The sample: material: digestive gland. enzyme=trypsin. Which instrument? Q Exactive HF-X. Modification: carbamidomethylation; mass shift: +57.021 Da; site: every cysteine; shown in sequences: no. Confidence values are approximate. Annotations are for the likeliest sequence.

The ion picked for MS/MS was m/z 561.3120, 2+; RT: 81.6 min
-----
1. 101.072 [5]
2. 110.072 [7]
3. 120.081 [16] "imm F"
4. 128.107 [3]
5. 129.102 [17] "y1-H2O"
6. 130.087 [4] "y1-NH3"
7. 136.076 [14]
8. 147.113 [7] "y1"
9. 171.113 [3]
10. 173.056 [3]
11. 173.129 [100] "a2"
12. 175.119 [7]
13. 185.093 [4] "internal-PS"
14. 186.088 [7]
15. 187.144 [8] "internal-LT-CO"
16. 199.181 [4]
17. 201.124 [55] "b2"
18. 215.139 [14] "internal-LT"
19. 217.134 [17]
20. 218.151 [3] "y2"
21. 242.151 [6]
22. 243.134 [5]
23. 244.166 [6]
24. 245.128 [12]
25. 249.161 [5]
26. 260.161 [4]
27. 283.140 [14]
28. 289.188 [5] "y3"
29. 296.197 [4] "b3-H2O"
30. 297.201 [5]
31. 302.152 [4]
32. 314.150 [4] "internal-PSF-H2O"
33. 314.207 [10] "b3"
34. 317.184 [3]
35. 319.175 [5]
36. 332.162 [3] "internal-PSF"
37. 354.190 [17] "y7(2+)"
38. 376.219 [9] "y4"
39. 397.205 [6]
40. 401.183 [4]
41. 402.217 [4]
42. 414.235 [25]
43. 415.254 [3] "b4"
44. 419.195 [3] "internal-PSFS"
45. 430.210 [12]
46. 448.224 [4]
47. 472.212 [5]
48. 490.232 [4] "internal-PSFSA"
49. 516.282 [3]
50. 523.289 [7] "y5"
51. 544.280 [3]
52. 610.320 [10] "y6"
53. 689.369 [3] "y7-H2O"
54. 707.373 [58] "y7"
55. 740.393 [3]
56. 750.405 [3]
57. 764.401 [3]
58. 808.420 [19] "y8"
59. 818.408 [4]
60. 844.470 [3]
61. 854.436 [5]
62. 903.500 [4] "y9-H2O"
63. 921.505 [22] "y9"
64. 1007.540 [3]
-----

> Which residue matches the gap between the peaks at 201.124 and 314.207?
The gap equals 113.083 and corresponds to leucine or isoleucine (L/I), which has a residue mass of 113.084.

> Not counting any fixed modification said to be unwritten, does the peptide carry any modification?
None.

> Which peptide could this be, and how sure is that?
- SILTPSFSAAK (prob. 0.99)

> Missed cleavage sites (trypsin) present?
No missed cleavages.

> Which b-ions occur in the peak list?
b2, b3 and b4.

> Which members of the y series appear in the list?
y1, y2, y3, y4, y5, y6, y7, y8 and y9.

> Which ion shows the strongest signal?
The ion a2 accounts for m/z 173.129: the first 2 residues (SI), charge 1+, minus CO.